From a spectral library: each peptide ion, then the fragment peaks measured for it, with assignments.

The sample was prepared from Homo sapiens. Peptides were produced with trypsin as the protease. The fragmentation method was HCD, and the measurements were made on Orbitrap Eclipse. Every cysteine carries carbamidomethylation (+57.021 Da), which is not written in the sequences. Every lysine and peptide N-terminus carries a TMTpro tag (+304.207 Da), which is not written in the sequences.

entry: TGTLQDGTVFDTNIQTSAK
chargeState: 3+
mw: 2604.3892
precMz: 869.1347
peakList:
  120.080: 134  # imm(F)
  181.609: 183
  216.097: 142  # internal-TN
  217.081: 124  # internal-DT
  230.169: 286
  256.092: 117
  263.101: 137  # internal-FD
  305.213: 307  # intact tag
  330.205: 109
  339.210: 125
  388.286: 142
  406.261: 187  # b1
  451.318: 999  # y1
  468.276: 117
  489.263: 115
  522.355: 559  # y2
  530.781: 296
  539.787: 148
  546.319: 145  # b3-H2O
  564.329: 582  # b3
  564.402: 132
  566.319: 142
  580.315: 130
  609.387: 640  # y3
  677.413: 664  # b4
  710.434: 663  # y4
  805.471: 543  # b5
  820.481: 125  # y5-H2O
  821.468: 215  # y5-NH3
  838.492: 396  # y5
  920.497: 387  # b6
  951.576: 106  # y6
  977.518: 157  # b7
  1050.571: 103  # a8
  1060.555: 473  # b8-H2O
  1078.566: 476  # b8
  1159.624: 160  # b9-H2O
  1177.633: 349  # b9
  1577.779: 134
  1582.797: 122
Posterior probability: 99%

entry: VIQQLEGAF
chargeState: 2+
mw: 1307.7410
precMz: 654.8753
peakList:
  120.080: 143  # imm(F)
  166.086: 300  # y1
  181.608: 94
  187.071: 77  # internal-EG
  197.128: 49
  214.154: 34  # internal-IQ-CO
  225.123: 39  # internal-LE-H2O
  237.122: 80  # y2
  240.097: 84
  242.149: 86  # internal-IQ
  243.133: 111  # internal-LE
  257.124: 89  # internal-QQ
  259.186: 77
  267.700: 41
  300.154: 105  # internal-LEG
  305.213: 50  # intact tag
  308.160: 55
  323.215: 542
  331.728: 157
  353.181: 77  # internal-QLE-H2O
  370.207: 50  # internal-IQQ
  371.191: 42  # internal-QLE
  376.286: 115  # a1
  387.244: 319
  404.281: 746  # b1
  421.276: 53
  443.786: 132
  451.318: 46
  489.370: 35  # a2
  517.365: 927  # b2
  534.391: 69
  645.423: 781  # b3
  662.449: 71
  745.486: 93  # a4
  756.455: 64  # b4-NH3
  773.481: 999  # b4
  858.569: 34  # a5
  886.564: 125  # b5
  1015.606: 78  # b6
  1072.628: 45  # b7
Posterior probability: 99%

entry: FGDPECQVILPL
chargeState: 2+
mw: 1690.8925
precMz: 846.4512
peakList:
  110.071: 172
  120.080: 260  # imm(F)
  175.118: 109
  178.064: 91
  181.608: 487
  181.615: 247
  227.102: 166
  229.154: 999  # y2
  230.169: 163
  289.096: 247
  296.123: 153
  305.213: 273  # intact tag
  361.194: 84
  418.297: 205
  425.716: 164
  451.319: 423
  452.282: 186  # b1
  460.728: 133
  472.286: 688
  506.232: 95
  515.190: 81  # internal-PECQ
  531.380: 91
  548.371: 407
  624.329: 948  # b3
  632.888: 89
  650.329: 205
  749.397: 252
  761.439: 190
  817.981: 100
  850.423: 443  # b5
  851.426: 517
  894.461: 121
  1010.453: 99  # b6
  1012.454: 142
  1138.509: 93  # b7
  1139.514: 243
  1238.582: 129
  1239.583: 195
  1533.793: 96
  1538.806: 102
Posterior probability: 99%